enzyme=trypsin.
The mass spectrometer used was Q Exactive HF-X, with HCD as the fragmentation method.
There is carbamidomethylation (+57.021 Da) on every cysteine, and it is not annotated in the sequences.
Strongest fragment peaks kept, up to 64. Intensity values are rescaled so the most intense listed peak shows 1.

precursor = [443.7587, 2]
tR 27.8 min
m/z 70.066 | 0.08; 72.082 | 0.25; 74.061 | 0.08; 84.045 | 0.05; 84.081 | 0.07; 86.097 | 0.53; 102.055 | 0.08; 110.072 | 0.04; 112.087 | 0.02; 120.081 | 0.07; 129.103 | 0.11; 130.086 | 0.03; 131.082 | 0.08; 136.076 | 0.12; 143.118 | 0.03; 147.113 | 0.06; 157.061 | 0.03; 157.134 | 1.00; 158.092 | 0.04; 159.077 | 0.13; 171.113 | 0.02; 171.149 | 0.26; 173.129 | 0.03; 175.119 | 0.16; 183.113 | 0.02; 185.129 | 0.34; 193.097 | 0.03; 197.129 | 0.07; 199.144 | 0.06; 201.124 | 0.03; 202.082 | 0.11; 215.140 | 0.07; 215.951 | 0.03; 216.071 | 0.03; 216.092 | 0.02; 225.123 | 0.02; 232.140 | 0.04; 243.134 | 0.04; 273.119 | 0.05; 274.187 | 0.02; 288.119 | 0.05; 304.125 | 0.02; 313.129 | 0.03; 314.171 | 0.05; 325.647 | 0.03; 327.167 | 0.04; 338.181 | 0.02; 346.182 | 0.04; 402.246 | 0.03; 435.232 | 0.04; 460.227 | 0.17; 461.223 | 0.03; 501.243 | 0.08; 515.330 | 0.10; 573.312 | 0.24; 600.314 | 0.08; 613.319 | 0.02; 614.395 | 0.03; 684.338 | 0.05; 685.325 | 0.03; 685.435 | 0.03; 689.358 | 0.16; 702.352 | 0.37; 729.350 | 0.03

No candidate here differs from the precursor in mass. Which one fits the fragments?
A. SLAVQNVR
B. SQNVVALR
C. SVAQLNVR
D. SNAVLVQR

SNAVLVQR, option D.

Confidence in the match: 0.99
Peak labels:
y1 175.119
y3 402.246
y4 515.330
y5 614.395
y6 685.435
b2 202.082
b3 273.119
y1-NH3 158.092
V immonium 72.082
Q-NH3 immonium 84.045
L/I immonium 86.097
R-NH3 immonium 112.087
Likely interfering peptide: AIELNNGR, 2+, precursor 443.74. Ions: b2 185.129, y2 232.140, b3 314.171, y3 346.182, y4 460.227, y5 573.312, y6 702.352